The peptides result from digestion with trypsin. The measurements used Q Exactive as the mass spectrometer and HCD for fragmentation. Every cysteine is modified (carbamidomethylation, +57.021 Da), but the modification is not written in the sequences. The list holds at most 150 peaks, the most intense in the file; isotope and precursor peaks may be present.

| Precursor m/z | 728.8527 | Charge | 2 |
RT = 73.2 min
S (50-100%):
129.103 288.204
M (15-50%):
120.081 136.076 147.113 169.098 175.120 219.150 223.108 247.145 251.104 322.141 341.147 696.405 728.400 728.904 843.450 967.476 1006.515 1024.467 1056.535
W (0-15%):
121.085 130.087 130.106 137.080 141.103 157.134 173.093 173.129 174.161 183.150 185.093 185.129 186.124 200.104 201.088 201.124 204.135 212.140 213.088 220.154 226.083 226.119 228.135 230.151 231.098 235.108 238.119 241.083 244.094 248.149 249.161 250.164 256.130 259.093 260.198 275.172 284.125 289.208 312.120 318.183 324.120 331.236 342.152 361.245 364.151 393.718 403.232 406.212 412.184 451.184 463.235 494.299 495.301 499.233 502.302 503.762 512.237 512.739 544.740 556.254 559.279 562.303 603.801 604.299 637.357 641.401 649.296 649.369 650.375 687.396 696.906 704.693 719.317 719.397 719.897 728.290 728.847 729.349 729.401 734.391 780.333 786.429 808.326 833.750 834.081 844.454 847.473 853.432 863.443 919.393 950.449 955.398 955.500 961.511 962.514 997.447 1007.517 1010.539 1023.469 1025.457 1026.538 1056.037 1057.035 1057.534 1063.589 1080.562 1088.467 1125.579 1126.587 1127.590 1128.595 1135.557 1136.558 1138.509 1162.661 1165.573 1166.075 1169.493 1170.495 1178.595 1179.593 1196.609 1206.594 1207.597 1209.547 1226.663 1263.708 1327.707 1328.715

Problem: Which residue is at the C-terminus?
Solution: It is arginine (R).

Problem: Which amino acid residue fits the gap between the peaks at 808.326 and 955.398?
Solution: Peak-to-peak difference 147.072; matches phenylalanine (F), residue mass 147.068.

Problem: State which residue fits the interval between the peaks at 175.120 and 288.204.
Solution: The two peaks differ by 113.084; this matches leucine or isoleucine (L/I), residue mass 113.084.

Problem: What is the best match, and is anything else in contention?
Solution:
1) SYAEYGHFVDIR: 90%

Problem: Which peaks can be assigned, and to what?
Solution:
120.081: imm(F)
121.085: imm(F) iso1
136.076: imm(Y)
137.080: imm(Y) iso1
175.120: y1
223.108: a2
251.104: b2
288.204: y2
289.208: y2 iso1
322.141: b3
364.151: internal YAE
393.718: y6++
403.232: y3
451.184: b4
499.233: internal HFVD
502.302: y4
503.762: y8++
559.279: y9-H2O++
603.801: y10++
604.299: y10++ iso1
649.369: y5
650.375: y5 iso1
728.847: p++
729.349: p++ iso1
780.333: a7
786.429: y6
808.326: b7
843.450: y7
844.454: y7 iso1
955.398: b8
1006.515: y8
1007.517: y8 iso1
1135.557: y9
1136.558: y9 iso1
1169.493: b10
1170.495: b10 iso1
1206.594: y10
1207.597: y10 iso1

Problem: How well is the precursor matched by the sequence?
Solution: Calculation gives m/z 728.8464, hence an error of +8.6 ppm.

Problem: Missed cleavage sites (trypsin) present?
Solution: No site was missed.

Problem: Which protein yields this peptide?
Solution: Transcription initiation factor TFIID subunit 2 (TAF2, Q6P1X5), residues 876 to 887.